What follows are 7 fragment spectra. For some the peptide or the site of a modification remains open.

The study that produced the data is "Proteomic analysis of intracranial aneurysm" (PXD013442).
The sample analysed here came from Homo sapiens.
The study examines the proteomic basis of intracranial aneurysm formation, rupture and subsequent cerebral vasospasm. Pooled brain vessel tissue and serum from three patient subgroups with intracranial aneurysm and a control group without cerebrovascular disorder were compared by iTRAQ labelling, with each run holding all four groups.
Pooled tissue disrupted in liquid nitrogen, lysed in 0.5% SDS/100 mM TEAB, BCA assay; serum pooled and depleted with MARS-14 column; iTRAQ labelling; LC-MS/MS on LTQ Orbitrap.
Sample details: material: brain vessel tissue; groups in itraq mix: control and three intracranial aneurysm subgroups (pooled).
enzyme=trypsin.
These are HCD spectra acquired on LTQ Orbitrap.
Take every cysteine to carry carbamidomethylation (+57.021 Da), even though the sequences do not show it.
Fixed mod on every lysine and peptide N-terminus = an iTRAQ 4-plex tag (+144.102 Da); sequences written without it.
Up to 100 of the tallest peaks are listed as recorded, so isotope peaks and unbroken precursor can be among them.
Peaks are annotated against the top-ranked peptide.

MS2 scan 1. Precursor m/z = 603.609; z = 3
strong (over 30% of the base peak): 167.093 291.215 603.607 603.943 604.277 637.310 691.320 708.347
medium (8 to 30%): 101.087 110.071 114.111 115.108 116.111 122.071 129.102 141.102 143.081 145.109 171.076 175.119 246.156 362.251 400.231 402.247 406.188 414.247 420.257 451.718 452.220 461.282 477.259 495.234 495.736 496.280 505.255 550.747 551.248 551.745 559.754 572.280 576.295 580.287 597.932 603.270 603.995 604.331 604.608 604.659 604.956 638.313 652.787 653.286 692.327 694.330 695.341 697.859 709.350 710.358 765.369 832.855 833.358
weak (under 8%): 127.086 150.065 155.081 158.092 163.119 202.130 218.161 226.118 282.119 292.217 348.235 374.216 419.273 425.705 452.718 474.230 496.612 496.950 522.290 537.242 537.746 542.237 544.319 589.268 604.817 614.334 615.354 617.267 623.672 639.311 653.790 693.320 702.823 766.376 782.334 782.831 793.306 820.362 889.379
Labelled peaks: no assignments
Best match: unidentified

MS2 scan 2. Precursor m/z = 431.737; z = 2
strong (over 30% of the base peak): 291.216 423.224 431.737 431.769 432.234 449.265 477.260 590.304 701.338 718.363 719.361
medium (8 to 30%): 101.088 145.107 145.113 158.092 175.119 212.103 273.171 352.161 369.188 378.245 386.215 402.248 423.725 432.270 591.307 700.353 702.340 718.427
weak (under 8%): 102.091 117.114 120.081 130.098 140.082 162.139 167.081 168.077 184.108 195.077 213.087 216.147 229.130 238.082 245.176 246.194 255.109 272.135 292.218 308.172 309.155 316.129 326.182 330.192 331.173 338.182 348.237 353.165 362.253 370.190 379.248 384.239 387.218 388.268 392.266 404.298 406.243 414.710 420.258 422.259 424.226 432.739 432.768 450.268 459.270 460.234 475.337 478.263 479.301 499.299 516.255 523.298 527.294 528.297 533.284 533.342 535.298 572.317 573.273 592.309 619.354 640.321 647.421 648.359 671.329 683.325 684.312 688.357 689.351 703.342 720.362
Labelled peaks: no assignments
Best match: unassigned

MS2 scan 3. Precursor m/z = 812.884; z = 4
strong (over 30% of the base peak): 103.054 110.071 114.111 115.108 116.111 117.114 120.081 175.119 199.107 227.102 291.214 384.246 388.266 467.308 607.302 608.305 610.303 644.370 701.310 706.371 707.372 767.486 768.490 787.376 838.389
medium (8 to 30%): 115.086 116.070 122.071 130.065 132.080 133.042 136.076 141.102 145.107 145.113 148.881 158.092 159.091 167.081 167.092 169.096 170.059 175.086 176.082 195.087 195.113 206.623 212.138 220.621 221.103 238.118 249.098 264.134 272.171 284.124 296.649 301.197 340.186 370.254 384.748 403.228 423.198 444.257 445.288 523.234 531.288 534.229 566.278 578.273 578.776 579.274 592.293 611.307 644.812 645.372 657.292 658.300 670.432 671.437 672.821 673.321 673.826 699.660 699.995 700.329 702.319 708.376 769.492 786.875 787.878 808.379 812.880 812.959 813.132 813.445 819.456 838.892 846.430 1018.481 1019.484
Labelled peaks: no assignments
Best match: no peptide assigned

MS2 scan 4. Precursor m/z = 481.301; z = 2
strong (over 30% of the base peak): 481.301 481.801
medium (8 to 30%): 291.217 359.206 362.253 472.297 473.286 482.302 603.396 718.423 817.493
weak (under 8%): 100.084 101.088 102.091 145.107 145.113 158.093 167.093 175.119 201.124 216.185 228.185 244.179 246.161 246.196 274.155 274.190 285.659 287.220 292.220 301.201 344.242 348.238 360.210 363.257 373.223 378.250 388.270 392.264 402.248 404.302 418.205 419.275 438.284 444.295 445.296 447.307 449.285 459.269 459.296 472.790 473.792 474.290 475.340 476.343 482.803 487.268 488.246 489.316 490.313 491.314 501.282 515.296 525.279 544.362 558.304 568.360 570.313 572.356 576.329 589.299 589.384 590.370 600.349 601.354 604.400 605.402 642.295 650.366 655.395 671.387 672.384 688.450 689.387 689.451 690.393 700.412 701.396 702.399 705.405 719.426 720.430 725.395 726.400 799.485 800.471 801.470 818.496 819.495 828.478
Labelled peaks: no assignments
Best match: not identified

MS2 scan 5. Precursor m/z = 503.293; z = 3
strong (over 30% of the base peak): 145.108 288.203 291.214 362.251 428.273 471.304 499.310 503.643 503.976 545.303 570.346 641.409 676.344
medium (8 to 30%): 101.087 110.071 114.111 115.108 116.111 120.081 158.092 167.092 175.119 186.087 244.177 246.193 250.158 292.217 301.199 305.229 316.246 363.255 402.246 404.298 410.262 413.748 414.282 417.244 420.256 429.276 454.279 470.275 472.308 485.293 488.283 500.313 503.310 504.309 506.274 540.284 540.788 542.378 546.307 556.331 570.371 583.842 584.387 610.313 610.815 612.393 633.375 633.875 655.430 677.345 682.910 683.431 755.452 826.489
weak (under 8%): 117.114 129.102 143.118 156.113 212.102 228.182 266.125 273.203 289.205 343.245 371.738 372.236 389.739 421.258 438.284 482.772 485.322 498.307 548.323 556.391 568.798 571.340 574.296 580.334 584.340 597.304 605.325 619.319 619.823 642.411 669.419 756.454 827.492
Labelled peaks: no assignments
Best match: no peptide assigned

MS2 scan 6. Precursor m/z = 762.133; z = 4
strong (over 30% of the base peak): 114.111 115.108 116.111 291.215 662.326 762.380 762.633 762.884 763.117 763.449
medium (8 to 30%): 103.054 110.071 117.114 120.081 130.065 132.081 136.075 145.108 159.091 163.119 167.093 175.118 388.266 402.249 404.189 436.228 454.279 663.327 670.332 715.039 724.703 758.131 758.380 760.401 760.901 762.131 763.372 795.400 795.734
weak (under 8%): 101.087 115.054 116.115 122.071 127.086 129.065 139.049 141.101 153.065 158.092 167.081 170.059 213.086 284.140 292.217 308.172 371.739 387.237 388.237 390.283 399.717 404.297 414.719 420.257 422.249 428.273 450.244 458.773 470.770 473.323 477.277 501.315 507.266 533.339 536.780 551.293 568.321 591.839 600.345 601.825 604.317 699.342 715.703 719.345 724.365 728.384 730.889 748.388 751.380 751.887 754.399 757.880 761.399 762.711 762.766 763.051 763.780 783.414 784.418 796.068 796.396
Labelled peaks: no assignments
Best match: none found

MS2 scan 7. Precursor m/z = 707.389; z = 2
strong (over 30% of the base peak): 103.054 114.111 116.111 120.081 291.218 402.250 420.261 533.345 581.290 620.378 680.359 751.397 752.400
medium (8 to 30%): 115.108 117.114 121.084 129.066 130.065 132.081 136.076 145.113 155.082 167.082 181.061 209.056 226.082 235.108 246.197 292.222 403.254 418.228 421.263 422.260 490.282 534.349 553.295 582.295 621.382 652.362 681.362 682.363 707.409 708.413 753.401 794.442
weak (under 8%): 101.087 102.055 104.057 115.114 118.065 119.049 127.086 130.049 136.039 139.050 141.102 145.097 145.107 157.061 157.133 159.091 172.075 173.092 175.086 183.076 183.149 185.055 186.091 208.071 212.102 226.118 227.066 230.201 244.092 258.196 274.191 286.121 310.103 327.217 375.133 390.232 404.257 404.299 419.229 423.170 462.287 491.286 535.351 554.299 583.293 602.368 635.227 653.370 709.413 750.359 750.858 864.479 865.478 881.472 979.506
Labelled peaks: no assignments
Best match: none found